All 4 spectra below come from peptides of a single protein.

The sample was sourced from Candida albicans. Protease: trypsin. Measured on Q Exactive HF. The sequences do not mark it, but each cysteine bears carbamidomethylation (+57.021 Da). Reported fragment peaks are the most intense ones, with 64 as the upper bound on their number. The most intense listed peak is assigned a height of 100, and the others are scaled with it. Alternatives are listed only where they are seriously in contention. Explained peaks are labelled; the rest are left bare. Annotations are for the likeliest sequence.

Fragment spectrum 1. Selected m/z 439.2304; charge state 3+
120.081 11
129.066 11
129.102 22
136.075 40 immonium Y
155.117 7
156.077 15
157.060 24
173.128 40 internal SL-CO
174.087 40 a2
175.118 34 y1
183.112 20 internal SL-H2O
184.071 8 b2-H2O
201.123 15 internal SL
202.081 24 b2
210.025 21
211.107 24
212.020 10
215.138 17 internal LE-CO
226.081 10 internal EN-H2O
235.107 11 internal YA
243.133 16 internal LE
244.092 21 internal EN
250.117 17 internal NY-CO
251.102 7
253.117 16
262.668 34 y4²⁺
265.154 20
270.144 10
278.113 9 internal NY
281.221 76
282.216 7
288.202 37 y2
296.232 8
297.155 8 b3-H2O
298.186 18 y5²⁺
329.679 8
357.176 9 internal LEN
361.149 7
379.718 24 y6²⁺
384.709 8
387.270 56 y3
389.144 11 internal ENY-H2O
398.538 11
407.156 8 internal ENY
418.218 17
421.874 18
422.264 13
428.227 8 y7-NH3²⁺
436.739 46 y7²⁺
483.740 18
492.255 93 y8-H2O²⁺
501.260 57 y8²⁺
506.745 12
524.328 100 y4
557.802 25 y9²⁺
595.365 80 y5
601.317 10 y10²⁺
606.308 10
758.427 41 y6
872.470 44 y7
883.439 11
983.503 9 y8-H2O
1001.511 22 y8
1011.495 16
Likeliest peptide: NSLENYAHVLR
How sure: 99%

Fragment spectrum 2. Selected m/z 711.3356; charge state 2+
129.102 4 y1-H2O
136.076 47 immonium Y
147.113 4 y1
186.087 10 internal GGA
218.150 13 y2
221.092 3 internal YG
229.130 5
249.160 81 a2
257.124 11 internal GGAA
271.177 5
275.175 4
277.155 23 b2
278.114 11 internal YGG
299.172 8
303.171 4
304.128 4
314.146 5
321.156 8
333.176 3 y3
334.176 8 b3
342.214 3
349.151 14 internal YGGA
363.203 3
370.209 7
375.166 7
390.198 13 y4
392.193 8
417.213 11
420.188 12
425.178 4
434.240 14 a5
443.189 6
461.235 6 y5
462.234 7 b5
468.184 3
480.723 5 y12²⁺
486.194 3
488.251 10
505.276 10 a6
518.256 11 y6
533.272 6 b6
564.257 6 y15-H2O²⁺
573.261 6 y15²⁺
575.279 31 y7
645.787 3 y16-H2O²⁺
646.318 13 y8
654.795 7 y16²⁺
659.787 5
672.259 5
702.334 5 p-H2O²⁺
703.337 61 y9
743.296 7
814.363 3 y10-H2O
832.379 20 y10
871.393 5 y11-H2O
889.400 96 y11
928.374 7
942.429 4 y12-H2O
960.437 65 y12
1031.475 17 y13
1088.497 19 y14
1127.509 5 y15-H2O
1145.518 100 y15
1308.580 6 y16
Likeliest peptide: LYGGAAGEGAGGAGDAK
How sure: 99%

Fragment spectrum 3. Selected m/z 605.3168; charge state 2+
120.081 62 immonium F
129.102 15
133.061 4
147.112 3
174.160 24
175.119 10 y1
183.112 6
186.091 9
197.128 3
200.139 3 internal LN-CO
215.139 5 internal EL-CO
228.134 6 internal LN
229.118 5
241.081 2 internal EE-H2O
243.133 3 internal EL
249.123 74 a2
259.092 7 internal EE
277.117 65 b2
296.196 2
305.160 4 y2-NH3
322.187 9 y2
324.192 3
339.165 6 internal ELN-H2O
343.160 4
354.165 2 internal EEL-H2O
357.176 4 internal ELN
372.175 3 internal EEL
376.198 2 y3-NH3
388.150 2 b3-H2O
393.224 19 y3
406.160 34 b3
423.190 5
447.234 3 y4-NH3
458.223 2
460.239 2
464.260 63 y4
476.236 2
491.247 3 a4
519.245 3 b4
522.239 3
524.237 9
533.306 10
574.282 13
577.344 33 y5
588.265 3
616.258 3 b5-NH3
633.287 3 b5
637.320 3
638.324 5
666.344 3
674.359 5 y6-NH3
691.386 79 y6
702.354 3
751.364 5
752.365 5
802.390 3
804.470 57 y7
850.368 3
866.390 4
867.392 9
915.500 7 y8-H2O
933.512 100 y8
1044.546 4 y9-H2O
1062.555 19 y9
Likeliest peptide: FEELNIAAFR
How sure: 99%

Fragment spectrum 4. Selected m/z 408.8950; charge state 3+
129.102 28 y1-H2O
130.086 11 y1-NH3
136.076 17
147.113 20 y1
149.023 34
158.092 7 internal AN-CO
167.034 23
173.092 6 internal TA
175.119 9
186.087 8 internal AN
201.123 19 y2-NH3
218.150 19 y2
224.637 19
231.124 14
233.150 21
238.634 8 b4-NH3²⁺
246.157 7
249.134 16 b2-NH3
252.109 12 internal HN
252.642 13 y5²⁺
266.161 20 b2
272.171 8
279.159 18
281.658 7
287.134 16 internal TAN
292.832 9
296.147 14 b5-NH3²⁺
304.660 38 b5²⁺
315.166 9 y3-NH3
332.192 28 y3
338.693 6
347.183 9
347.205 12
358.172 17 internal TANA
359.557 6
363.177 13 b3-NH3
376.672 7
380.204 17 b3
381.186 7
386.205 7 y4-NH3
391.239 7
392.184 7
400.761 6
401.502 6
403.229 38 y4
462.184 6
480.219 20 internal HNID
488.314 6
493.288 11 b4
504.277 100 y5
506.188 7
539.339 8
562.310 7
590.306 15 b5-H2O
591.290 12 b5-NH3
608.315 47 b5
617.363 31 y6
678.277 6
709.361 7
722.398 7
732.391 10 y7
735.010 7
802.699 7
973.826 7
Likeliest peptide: KHNIDITANAK
How sure: 99%

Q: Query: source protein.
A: Endoplasmic reticulum chaperone BIP (KAR2, A0A1D8PG96).

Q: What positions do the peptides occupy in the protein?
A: KHNIDITANAK (292-302), FEELNIAAFR (346-355), NSLENYAHVLR (582-592), LYGGAAGEGAGGAGDAK (656-672).

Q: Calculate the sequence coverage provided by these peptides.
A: The sequence coverage is 49 of 687 residues, equal to 7%.